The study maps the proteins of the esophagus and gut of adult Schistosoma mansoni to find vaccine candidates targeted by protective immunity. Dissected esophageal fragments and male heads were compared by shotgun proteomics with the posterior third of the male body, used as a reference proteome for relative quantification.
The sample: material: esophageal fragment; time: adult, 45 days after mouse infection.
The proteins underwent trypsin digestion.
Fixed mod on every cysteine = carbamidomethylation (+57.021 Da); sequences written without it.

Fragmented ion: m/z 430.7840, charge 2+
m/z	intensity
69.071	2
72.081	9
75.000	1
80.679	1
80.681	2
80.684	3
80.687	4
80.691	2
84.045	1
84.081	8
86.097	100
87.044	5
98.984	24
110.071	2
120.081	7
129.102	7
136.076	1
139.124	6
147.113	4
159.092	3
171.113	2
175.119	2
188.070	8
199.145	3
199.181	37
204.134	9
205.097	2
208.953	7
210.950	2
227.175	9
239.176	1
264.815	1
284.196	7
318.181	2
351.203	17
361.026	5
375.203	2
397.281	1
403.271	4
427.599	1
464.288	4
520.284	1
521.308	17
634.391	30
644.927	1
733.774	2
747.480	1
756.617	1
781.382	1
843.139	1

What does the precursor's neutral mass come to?
859.553 Da. Working: subtract the proton mass 1.00728 from the m/z, then multiply by 2.

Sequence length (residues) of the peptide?
Residues: 8.

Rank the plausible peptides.
1. IIIGLFGK - high

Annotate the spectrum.
86.10 imm L/I
199.18 a2
634.39 y6
351.20 y3
521.31 y5
227.18 b2
204.13 y2
84.08 imm K-NH3
120.08 imm F
284.20 internal-IIG
129.10 y1-H2O
464.29 y4
147.11 y1
205.10 internal-FG
375.20 internal-GLFG
171.11 internal-IG
318.18 internal-GLF
747.48 y7
397.28 b4

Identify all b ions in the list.
b2 and b4.